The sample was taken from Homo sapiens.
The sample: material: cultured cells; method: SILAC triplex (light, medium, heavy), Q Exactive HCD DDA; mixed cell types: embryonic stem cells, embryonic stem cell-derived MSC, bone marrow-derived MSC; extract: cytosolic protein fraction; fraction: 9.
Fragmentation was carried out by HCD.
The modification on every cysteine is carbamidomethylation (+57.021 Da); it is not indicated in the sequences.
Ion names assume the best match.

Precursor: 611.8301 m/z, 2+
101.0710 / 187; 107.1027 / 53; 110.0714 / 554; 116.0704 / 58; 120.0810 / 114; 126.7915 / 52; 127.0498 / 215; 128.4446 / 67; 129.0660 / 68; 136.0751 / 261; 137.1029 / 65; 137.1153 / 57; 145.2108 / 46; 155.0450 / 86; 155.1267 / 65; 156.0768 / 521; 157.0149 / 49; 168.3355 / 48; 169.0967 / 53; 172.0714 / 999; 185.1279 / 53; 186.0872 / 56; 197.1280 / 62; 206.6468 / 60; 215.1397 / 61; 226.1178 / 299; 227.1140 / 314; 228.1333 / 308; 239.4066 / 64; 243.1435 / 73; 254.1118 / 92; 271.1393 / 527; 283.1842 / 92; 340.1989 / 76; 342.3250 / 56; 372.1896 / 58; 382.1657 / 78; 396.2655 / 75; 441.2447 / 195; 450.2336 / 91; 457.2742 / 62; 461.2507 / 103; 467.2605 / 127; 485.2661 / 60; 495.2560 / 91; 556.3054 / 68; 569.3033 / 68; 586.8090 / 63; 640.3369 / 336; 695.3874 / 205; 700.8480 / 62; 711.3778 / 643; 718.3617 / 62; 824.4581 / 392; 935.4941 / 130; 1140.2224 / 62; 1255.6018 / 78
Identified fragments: {"156.0768": "y1", "227.1140": "y2", "340.1989": "y3", "441.2447": "y4", "569.3033": "y5", "640.3369": "y6", "711.3778": "y7", "824.4581": "y8", "172.0714": "b2", "271.1393": "b3", "935.4941": "y9-NH3", "155.0450": "b2-NH3", "254.1118": "b3-NH3", "495.2560": "b5-NH3", "243.1435": "a3", "185.1279": "internal LA", "197.1280": "internal TL-H2O", "215.1397": "internal TL", "228.1333": "internal VQ", "372.1896": "internal AAQT", "101.0710": "Imm-Q", "110.0714": "Imm-H"}
Putative peptide: GNVQLAAQTLAH - 99%
Chemical formula: C52H87N17O17
Precursor error: -0.8 ppm
Backbone bonds with an ion: 10 of 11
Taxon: Homo sapiens
Residues whose order the peaks leave open: G1-N2